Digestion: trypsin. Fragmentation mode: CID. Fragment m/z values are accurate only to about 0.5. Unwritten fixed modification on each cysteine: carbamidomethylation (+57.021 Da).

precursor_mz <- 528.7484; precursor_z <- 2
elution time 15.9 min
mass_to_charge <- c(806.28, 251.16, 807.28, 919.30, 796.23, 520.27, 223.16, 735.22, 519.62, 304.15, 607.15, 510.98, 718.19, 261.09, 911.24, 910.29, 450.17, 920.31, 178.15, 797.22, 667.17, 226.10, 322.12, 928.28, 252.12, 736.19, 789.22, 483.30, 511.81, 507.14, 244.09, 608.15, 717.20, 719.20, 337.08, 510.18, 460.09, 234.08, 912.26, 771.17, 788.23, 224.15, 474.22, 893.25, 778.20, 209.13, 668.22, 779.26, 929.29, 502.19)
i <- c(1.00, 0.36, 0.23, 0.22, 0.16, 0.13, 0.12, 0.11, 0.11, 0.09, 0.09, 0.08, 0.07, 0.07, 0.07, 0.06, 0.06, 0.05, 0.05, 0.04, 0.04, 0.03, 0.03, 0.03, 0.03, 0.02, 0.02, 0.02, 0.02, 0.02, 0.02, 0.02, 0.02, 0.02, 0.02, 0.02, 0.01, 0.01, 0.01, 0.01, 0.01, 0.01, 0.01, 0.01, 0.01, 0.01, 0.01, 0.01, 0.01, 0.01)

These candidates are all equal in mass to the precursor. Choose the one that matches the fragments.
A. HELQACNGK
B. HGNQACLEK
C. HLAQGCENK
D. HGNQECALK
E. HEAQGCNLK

C, i.e. HLAQGCENK. Count the b and y ions that match: 3 for A, 4 for B, 15 for C, 4 for D and 6 for E.

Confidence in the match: confident, 99%
Assigned peaks: 223.16 [a2]; 251.16 [b2]; 261.09 [y2]; 304.15 [b3-H2O or y5++]; 322.12 [b3]; 450.17 [b4]; 519.62 [precursor-H2O++]; 607.15 [y5]; 608.15 [y5 iso1]; 667.17 [b6]; 668.22 [b6 iso1]; 718.19 [y6-NH3]; 719.20 [y6-NH3 iso1]; 735.22 [y6]; 736.19 [y6 iso1]; 789.22 [y7-NH3]; 796.23 [b7]; 797.22 [b7 iso1]; 806.28 [y7]; 807.28 [y7 iso1]; 910.29 [b8]; 919.30 [y8]; 920.31 [y8 iso1]